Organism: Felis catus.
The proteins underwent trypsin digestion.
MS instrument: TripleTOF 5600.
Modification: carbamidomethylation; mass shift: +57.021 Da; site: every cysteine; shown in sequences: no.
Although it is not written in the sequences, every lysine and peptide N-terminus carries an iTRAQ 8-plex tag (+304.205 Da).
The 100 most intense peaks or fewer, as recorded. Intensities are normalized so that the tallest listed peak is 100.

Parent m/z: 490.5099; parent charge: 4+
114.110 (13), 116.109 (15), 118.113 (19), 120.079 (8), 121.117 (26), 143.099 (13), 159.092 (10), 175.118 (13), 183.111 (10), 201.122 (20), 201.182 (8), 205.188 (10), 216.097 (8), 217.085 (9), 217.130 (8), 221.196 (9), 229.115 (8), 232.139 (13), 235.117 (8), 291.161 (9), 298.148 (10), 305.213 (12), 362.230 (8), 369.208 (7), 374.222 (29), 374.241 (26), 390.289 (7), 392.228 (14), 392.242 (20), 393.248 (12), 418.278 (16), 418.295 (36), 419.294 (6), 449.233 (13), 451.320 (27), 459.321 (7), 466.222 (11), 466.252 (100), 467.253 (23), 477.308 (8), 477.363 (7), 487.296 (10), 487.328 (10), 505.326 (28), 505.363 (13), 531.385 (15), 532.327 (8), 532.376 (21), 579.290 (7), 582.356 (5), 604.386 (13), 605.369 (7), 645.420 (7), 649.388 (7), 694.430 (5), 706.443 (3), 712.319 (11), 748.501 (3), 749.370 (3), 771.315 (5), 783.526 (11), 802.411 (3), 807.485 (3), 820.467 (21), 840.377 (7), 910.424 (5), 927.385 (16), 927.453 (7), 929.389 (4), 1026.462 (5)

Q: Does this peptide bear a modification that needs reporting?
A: None to report.

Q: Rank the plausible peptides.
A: SIVTDLVSQMDPHGR (0.99)

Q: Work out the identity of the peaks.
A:
- 466.252: y4
- 505.326: b2
- 121.117: reporter ion
- 467.253: y4 isotope
- 820.467: b5
- 392.242: b1
- 118.113: reporter ion
- 116.109: reporter ion
- 114.110: reporter ion
- 175.118: y1
- 232.139: y2
- 449.233: y4-NH3
- 604.386: b3
- 305.213: whole tag
- 712.319: y6
- 840.377: y7
- 1026.462: y9

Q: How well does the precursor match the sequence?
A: The error is -4.8 ppm relative to the theoretical m/z of 490.5122.

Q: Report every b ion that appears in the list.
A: b1, b2, b3 and b5.

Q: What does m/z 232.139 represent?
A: The ion y2 accounts for m/z 232.139: the last 2 residues (GR), charge 1+.

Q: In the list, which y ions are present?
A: y1, y2, y4, y6, y7 and y9.